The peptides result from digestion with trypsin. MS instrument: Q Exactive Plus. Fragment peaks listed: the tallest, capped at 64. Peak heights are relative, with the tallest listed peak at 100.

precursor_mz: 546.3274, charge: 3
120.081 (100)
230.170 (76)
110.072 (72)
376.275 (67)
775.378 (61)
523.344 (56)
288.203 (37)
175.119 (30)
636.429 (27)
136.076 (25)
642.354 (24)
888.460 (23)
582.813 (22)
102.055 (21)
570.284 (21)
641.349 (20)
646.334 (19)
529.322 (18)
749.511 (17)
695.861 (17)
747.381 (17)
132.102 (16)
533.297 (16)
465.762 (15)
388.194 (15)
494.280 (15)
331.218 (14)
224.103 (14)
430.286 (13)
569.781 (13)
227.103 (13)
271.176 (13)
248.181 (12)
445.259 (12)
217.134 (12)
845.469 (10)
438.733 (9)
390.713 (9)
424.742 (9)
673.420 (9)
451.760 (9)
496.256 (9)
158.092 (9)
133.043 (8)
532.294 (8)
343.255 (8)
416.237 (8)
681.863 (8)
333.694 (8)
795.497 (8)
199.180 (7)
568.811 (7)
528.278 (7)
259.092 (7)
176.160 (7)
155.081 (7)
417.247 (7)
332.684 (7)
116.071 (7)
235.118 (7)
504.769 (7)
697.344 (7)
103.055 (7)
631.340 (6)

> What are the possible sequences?
(+229.16)-SQSNEILLFK(+229.16)
Probability: 99%

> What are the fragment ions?
102.06 [imm. E], 120.08 [imm. F], 230.17 [tag ion], 376.28 [y1], 445.26 [b2], 523.34 [y2], 532.29 [b3], 636.43 [y3], 646.33 [b4], 747.38 [a5], 749.51 [y4], 775.38 [b5], 888.46 [b6]

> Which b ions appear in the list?
b2, b3, b4, b5 and b6.

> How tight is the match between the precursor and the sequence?
Error in ppm: +0.1 (calculated m/z 546.3273).